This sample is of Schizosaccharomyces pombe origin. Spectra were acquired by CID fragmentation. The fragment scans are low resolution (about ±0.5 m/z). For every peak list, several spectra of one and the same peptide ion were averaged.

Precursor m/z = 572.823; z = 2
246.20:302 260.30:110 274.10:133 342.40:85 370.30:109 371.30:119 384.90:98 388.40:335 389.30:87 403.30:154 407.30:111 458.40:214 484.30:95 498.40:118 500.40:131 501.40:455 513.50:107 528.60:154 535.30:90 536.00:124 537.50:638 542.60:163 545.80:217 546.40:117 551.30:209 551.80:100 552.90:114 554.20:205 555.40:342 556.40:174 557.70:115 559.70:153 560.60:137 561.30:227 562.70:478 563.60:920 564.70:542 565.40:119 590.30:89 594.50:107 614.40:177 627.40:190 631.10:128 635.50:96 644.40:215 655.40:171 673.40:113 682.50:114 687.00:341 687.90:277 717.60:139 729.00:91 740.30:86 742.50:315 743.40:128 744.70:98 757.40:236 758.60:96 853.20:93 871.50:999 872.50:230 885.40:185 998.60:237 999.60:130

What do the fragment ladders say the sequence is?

Given a precursor m/z of 572.823 and a charge of 2+, the neutral mass equals 1143.631 Da.

y fragments, read from the C-terminus, starting with one water and one proton (19.018):
y2 260.30: +241.28 = a gap that could be K/Q + L/I
y3 388.40: +128.10 = K/Q
y4 501.40: +113.00 = L/I
y5 614.40: +113.00 = L/I
y6 742.50: +128.10 = K/Q
y7 871.50: +129.00 = E
Step from the final y ion to the whole peptide (MH+): 273.14 = a gap that could be S + W

From the N-terminus, the b series, with one proton (1.007) as its origin:
b2 274.10: +273.09 = a gap that could be S + W
b3 403.30: +129.20 = E
b5 644.40: +241.10 = a gap that could be K/Q + L/I
b6 757.40: +113.00 = L/I
b7 885.40: +128.00 = K/Q
b8 998.60: +113.20 = L/I
Interval from the last b ion to the full peptide (MH+ less H2O): 128.03 = K/Q

Putting the steps together: <273.09>E(K/Q)LL(K/Q)L(K/Q). This is not a full sequence. L = Leu or Ile.

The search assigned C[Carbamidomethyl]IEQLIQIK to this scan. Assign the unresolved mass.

273.09 = C[Carbamidomethyl]I (calculated 273.115)
Its calculated mass is 1143.632 Da, and the precursor gives 1143.631.

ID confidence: near certain, 99%
Fragment ions: 246.20 (a2+); 260.30 (y2+); 274.10 (b2+); 370.30 (y3-H2O+); 388.40 (y3+); 389.30 (y3+ 13C); 403.30 (b3+); 501.40 (y4+); 563.60 (prec-H2O++); 614.40 (y5+); 644.40 (b5+); 742.50 (y6+); 743.40 (y6+ 13C); 757.40 (b6+); 758.60 (b6+ 13C); 871.50 (y7+); 872.50 (y7+ 13C); 885.40 (b7+); 998.60 (b8+); 999.60 (b8+ 13C)